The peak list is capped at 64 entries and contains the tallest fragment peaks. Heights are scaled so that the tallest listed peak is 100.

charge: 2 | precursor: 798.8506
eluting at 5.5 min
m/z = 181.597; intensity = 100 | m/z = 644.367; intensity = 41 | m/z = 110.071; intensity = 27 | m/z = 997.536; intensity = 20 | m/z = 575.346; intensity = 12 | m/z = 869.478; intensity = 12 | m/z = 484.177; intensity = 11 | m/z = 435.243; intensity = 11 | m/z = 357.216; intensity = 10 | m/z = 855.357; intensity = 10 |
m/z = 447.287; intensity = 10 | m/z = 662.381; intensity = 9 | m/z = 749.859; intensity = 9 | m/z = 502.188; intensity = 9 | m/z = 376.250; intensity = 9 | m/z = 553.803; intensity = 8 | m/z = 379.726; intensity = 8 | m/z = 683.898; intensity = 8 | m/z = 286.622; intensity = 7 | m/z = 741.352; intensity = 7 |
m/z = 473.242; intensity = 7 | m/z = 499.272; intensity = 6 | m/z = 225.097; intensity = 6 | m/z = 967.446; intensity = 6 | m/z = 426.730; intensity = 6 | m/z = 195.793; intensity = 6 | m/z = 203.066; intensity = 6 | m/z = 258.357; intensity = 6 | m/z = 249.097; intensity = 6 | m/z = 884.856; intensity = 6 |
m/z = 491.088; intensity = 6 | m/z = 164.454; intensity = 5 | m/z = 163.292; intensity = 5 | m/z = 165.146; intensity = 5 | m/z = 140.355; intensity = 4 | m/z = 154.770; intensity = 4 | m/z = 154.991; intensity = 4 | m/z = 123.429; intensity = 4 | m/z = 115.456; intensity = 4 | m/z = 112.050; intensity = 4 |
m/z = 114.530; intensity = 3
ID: (tmtpro)-AAQS(ph)PQQHSSGD - confident
Modifications: a TMTpro tag on the N-terminus and phosphorylation on S4
Calculated monoisotopic mass: 1595.6902 Da
Precursor error: -2.2 ppm
Intensity explained: 40%
Protein's organism: Mus musculus
Observed mass: 1595.687 Da
Termini: one end was not made by the enzyme
Order taken from the database: P5-Q6, H8-D12
Matched peaks:
m/z = 181.597; intensity = 100; assignment = unknown | m/z = 644.367; intensity = 41; assignment = b(4)-H3PO4 | m/z = 110.071; intensity = 27; assignment = imm(H) | m/z = 997.536; intensity = 20; assignment = b(7)-H3PO4 | m/z = 575.346; intensity = 12; assignment = b(3) | m/z = 869.478; intensity = 12; assignment = b(6)-H3PO4 | m/z = 484.177; intensity = 11; assignment = y(5)-H2O | m/z = 435.243; intensity = 11; assignment = unknown | m/z = 357.216; intensity = 10; assignment = unknown | m/z = 855.357; intensity = 10; assignment = y(8) |
m/z = 447.287; intensity = 10; assignment = b(2) | m/z = 662.381; intensity = 9; assignment = unknown | m/z = 749.859; intensity = 9; assignment = parent-H3PO4++ | m/z = 502.188; intensity = 9; assignment = y(5) | m/z = 376.250; intensity = 9; assignment = b(1) | m/z = 553.803; intensity = 8; assignment = unknown | m/z = 379.726; intensity = 8; assignment = unknown | m/z = 683.898; intensity = 8; assignment = unknown | m/z = 286.622; intensity = 7; assignment = unknown | m/z = 741.352; intensity = 7; assignment = unknown |
m/z = 473.242; intensity = 7; assignment = unknown | m/z = 499.272; intensity = 6; assignment = unknown | m/z = 225.097; intensity = 6; assignment = unknown | m/z = 967.446; intensity = 6; assignment = b(6) | m/z = 426.730; intensity = 6; assignment = unknown | m/z = 195.793; intensity = 6; assignment = unknown | m/z = 203.066; intensity = 6; assignment = unknown | m/z = 258.357; intensity = 6; assignment = unknown | m/z = 249.097; intensity = 6; assignment = unknown | m/z = 884.856; intensity = 6; assignment = unknown |
m/z = 491.088; intensity = 6; assignment = unknown | m/z = 164.454; intensity = 5; assignment = unknown | m/z = 163.292; intensity = 5; assignment = unknown | m/z = 165.146; intensity = 5; assignment = unknown | m/z = 140.355; intensity = 4; assignment = unknown | m/z = 154.770; intensity = 4; assignment = unknown | m/z = 154.991; intensity = 4; assignment = unknown | m/z = 123.429; intensity = 4; assignment = unknown | m/z = 115.456; intensity = 4; assignment = unknown | m/z = 112.050; intensity = 4; assignment = unknown |
m/z = 114.530; intensity = 3; assignment = unknown

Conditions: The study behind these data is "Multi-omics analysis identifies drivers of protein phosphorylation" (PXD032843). The analysed material came from Mus musculus. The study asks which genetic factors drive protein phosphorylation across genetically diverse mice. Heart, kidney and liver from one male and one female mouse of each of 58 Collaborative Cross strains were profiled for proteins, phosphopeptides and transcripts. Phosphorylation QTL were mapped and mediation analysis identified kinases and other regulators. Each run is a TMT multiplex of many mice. Urea lysis, reduction/alkylation, Lys-C/trypsin digestion, TMT16plex (heart, kidney) or TMT11plex (liver) labelling with pooled reference channel, Fe-NTA phosphopeptide enrichment; nanoLC on Orbitrap Eclipse/Lumos, SPS-MS3, FAIMS. Recorded for this sample: strain: Collaborative Cross strains (mixed in multiplex); material: heart; treatment: fasted 6 hours; extract: Fe-NTA phosphopeptide enrichment; multiplexed samples: male and female mice of 58 Collaborative Cross strains plus pooled reference. Digestion protease: trypsin. The fragmentation method was HCD.